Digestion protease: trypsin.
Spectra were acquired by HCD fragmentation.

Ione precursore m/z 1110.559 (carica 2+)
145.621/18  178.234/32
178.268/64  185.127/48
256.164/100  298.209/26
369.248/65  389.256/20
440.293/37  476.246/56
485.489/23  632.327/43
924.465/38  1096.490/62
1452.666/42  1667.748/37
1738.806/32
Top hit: AIALLATNGGEIGDYEGVNQSK, probability 90%
Modified residues: none
Formula: C95H154N26O35
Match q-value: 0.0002
Residues whose order the peaks leave open: A1-I2, T7-N8, G9-I12, G13-E16, G17-V18, N19-K22
Annotated peaks: 185.13: b2, 256.16: b3, 298.21: internal-IAL, 369.25: b4, 476.25: y4, 632.33: y6, 1096.49: y10, 1452.67: y14, 1667.75: y16, 1738.81: y17